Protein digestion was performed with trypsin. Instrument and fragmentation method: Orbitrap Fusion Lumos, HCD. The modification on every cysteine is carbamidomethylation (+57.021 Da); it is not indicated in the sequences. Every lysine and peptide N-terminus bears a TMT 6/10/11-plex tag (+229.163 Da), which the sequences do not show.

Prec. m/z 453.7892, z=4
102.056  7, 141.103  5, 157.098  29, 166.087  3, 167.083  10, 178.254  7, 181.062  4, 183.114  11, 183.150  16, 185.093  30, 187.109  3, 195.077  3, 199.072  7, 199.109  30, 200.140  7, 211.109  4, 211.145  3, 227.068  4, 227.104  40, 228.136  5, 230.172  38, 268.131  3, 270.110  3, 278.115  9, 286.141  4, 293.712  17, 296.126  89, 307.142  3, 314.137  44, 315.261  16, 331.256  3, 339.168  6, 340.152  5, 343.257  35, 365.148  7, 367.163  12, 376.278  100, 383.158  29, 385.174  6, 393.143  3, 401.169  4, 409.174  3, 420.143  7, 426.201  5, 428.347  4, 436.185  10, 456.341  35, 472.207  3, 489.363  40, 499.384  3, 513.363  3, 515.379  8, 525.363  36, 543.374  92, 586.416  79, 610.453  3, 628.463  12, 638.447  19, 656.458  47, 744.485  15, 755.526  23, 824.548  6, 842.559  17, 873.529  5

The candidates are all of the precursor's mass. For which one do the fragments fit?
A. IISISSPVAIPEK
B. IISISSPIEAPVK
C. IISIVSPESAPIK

IISIVSPESAPIK, listed as C. Matching b and y ions: 5 for A, 5 for B and 12 for C.

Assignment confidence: 0.99
Assigned peaks: 102.06 -> E immonium, 157.10 -> internal-SP-CO, 167.08 -> internal-SP-H2O, 183.15 -> internal-PI-CO, 185.09 -> internal-SP, 187.11 -> internal-VS, 199.11 -> internal-PE-CO, 211.15 -> internal-PI, 227.10 -> internal-PE, 230.17 -> whole tag, 293.71 -> y3^2+, 296.13 -> internal-SPE-H2O, 314.14 -> internal-SPE, 315.26 -> a1, 343.26 -> b1, 376.28 -> y1, 385.17 -> internal-PESA, 401.17 -> internal-SPES, 428.35 -> a2, 456.34 -> b2, 489.36 -> y2, 515.38 -> a3, 525.36 -> b3-H2O, 543.37 -> b3, 586.42 -> y3, 628.46 -> a4, 638.45 -> b4-H2O, 656.46 -> b4, 744.49 -> y5, 755.53 -> b5, 824.55 -> b6-H2O, 842.56 -> b6, 873.53 -> y6